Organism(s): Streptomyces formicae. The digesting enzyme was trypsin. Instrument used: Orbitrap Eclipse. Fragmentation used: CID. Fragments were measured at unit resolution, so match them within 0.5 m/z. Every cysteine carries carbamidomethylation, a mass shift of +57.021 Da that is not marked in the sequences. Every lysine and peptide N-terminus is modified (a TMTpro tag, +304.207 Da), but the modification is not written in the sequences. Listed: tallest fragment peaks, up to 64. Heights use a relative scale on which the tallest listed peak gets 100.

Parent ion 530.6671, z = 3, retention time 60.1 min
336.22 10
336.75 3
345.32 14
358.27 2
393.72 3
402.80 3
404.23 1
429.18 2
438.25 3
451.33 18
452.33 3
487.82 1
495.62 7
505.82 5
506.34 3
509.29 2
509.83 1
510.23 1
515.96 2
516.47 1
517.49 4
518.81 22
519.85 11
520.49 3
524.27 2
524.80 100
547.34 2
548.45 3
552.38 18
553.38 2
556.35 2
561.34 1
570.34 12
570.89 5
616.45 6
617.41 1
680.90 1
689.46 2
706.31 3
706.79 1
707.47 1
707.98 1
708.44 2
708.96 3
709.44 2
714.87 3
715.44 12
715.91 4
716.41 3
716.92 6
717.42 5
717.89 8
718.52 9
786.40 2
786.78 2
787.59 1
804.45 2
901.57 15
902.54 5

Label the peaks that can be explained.
451.33 -> y1 +K, 552.38 -> y2 +T, 689.46 -> y3 +H, 345.32 -> y3²⁺, 402.80 -> y4²⁺ +D, 438.25 -> y5²⁺ +A, 517.49 -> b2 +VI, 616.45 -> b3 +V, 715.44 -> b4 +V, 901.57 -> b6 +AD, 570.34 -> b8²⁺ +HT, 524.80 -> parent-H2O³⁺, 452.33 -> y1+i, 553.38 -> y2+i, 617.41 -> b3+i, 902.54 -> b6+i

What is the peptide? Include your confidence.
VIVVADHTK
ID confidence: almost certain